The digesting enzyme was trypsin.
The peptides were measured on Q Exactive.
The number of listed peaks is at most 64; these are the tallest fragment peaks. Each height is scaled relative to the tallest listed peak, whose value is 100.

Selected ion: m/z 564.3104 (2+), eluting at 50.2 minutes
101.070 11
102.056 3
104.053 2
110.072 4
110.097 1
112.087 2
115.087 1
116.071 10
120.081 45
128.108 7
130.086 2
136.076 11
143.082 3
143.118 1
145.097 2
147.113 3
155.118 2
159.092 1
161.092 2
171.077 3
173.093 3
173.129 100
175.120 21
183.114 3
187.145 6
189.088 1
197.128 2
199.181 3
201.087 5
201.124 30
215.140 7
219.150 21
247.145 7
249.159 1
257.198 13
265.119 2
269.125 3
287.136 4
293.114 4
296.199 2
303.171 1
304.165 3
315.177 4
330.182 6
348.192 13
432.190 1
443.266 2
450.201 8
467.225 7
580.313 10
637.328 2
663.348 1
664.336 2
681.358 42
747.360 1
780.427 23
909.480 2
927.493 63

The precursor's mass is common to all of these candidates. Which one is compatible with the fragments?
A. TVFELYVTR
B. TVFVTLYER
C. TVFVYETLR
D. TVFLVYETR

B - TVFVTLYER. Ion types: b and y; matched: 5 for A, 9 for B, 6 for C and 5 for D.

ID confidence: confident
Peaks accounted for: {"Imm-E": 102.056, "Imm-R-NH3": 112.087, "Imm-F": 120.081, "Imm-Y": 136.076, "a2": 173.129, "y1": 175.120, "b2-H2O": 183.114, "int(TL-CO)": 187.145, "int(TL-H2O)": 197.128, "b2": 201.124, "int(TL)": 215.140, "int(VF-CO)": 219.150, "int(VF)": 247.145, "int(YE-CO)": 265.119, "y2-NH3": 287.136, "int(YE)": 293.114, "y2": 304.165, "b3-H2O": 330.182, "b3": 348.192, "y3-NH3": 450.201, "y3": 467.225, "y4": 580.313, "y5-H2O": 663.348, "y5-NH3": 664.336, "y5": 681.358, "y6": 780.427, "y7-H2O": 909.480, "y7": 927.493}